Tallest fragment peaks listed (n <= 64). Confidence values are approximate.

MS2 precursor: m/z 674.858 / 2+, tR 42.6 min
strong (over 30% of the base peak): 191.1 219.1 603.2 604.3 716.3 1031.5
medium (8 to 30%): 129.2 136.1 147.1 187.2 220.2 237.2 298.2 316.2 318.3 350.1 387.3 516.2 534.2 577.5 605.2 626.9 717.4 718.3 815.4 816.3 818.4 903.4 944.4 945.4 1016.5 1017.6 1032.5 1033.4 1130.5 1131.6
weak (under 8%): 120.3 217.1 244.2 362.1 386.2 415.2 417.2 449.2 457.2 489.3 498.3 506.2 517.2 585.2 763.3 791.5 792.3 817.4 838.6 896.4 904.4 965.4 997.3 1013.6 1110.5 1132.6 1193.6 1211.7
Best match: AFVSEVLPGSGSAK [0.99]
Modifications: none; Chemical formula: C60H97N15O20; Theoretical neutral mass: 1347.7034 Da; Intensity explained: 63%; Neutral mass: 1347.701 Da
Fragment matches: 147.1 -> y1 | 191.1 -> a2 | 219.1 -> b2 | 318.3 -> b3 | 362.1 -> y4 | 449.2 -> y5 | 489.3 -> y6-NH3 | 516.2 -> b5-H2O | 534.2 -> b5 | 585.2 -> y7-H2O | 603.2 -> y7 | 604.3 -> y7 13C | 716.3 -> y8 | 717.4 -> y8 13C | 815.4 -> y9 | 816.3 -> y9 13C | 944.4 -> y10 | 945.4 -> y10 13C | 1013.6 -> y11-H2O | 1016.5 -> a11 | 1031.5 -> y11 | 1032.5 -> y11 13C | 1130.5 -> y12

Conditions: Digested with trypsin. Instrument: Orbitrap Fusion; fragmentation: HCD. Fragments were measured at unit resolution, so match them within 0.5 m/z.